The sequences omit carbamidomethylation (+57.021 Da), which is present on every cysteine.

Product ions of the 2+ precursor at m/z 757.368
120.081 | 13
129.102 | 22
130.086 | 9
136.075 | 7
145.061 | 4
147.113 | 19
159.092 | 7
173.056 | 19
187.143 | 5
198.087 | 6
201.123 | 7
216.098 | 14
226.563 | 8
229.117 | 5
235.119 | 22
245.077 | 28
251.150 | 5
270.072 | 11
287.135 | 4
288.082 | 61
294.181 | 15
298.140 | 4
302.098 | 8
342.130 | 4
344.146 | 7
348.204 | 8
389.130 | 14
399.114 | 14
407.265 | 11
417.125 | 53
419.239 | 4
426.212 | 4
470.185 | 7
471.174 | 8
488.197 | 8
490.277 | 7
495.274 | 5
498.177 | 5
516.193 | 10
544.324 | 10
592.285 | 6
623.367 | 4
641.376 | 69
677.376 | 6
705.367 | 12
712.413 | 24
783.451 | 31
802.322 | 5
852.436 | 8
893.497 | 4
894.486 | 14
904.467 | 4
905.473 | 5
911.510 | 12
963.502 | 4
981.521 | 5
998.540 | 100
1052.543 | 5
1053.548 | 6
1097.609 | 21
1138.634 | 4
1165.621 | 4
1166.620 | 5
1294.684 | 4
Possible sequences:
- DGDEVSQAAPHLFK	uncertain
- DGDEVSQAAPHIFK	uncertain
Peaks accounted for (best match):
F immonium: 120.08
y1-H2O: 129.10
y1-NH3: 130.09
a2: 145.06
y1: 147.11
b2: 173.06
int SQ-H2O: 198.09
int EV-CO: 201.12
int SQ: 216.10
int EV: 229.12
int PH: 235.12
int DE: 245.08
int HL: 251.15
b3-H2O: 270.07
int SQA: 287.14
b3: 288.08
y2: 294.18
int GDE: 302.10
int DEV: 344.15
int PHL: 348.20
a4: 389.13
b4-H2O: 399.11
y3: 407.27
b4: 417.13
int APHL: 419.24
a5: 488.20
int PHLF: 495.27
b5: 516.19
y4: 544.32
y5: 641.38
y6: 712.41
y7: 783.45
b8: 802.32
y8-NH3: 894.49
y8: 911.51
y9-NH3: 981.52
y9: 998.54
y10: 1097.61

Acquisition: This sample is of Fervidobacterium pennivorans DSM 9078 origin. Sample details: strain: DSM 9078; genome: CP003260. Proteolysis was carried out with trypsin. Run on Orbitrap Exploris 480.